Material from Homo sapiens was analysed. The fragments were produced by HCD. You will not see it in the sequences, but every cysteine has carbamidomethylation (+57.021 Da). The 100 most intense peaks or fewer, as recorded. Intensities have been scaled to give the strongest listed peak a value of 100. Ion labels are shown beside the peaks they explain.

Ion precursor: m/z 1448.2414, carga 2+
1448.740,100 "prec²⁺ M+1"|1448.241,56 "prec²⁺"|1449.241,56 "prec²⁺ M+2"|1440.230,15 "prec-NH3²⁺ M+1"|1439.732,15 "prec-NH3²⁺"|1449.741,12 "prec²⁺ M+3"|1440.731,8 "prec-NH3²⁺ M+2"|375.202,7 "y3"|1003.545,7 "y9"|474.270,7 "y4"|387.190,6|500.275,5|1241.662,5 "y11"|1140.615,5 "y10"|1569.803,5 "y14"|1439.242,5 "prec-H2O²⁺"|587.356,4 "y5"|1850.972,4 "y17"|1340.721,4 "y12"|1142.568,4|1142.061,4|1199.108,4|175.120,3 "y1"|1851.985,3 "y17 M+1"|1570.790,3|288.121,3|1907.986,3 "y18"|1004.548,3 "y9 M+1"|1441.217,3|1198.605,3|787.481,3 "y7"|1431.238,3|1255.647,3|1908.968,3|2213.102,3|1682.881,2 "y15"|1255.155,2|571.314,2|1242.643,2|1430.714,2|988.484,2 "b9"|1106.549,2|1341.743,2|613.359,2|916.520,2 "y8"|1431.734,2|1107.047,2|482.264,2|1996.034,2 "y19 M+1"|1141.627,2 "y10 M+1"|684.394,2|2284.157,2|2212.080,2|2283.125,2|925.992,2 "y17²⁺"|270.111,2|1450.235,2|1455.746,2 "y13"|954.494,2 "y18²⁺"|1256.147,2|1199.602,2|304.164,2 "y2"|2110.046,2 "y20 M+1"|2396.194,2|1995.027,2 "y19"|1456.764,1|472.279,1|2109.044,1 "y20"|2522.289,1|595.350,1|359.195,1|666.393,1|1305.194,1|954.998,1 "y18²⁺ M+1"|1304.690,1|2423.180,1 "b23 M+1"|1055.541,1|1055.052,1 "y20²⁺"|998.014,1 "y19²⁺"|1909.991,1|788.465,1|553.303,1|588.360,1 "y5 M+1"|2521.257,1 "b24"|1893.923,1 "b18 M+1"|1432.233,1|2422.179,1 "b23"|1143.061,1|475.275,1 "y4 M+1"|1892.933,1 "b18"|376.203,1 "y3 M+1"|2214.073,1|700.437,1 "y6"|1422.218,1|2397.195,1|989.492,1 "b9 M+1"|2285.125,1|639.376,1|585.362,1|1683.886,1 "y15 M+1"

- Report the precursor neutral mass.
  Result 2894.468 Da; calc: (m/z − 1.00728) × 2.

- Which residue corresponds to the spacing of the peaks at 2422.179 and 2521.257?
  The two peaks differ by 99.078; this matches valine (V), residue mass 99.068.

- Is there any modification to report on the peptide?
  No, there is none to report.

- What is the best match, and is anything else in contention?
  TEVILACNSGPALNDVTHSESLIVAER [firm, 99%]

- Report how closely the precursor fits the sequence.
  Expected m/z 1448.2295; deviation +8.2 ppm.

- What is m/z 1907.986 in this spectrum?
  m/z 1907.986 is due to y18, that is, the last 18 residues (GPALNDVTHSESLIVAER), charge 1+.